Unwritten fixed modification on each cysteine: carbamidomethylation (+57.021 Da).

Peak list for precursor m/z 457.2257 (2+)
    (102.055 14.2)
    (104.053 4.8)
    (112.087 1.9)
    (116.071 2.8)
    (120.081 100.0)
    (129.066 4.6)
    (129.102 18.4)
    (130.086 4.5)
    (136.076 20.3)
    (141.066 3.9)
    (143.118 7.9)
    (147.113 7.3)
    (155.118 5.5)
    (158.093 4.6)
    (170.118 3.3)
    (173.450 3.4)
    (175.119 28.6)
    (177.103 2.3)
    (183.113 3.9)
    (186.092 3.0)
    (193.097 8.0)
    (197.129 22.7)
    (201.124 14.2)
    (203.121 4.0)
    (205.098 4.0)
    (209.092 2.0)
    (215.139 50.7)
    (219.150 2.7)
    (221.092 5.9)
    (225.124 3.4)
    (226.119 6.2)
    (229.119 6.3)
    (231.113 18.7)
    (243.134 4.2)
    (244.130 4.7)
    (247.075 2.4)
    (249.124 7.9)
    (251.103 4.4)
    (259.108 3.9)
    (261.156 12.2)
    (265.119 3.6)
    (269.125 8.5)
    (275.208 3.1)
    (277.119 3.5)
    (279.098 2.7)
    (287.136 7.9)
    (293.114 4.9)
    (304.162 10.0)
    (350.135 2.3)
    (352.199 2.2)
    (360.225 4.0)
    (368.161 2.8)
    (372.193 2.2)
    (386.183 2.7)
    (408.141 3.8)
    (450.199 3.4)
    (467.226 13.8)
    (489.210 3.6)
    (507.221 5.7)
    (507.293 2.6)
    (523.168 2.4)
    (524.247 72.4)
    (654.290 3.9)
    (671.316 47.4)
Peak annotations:
a1 102.06
immonium R-NH3 112.09
immonium F 120.08
immonium Y 136.08
y1-NH3 158.09
y1 175.12
int FG-CO 177.10
int GY-CO 193.10
int FG 205.10
a2 215.14
int GY 221.09
b2-H2O 225.12
b2 243.13
int YE-CO 265.12
y2-NH3 287.14
int YE 293.11
y2 304.16
int GYE 350.14
int FGY 368.16
b3-H2O 372.19
y3-NH3 450.20
y3 467.23
y4-NH3 507.22
y4 524.25
y5-NH3 654.29
y5 671.32
Potential peptides:
* ELFGYER: 99%
Modified residues: none | Formula: C42H60N10O13 | Theoretical neutral mass: 912.4341 Da | Error: +3.0 ppm | Explained intensity: 66% | Protein match: Sigma-54 interaction domain protein (atoC, D5RBS7) | Neutral mass: 912.437 Da | Residues whose order the peaks leave open: E1-L2

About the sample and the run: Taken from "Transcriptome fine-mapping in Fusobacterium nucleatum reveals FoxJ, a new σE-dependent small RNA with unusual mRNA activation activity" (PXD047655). Taxon: Fusobacterium nucleatum subsp. nucleatum ATCC 23726. Experimental condition: strain: ATCC 23726; material: cells; genome: NZ_CP028109.1. Protein cleavage by trypsin. The instrument was Orbitrap Fusion, and the fragmentation method was HCD.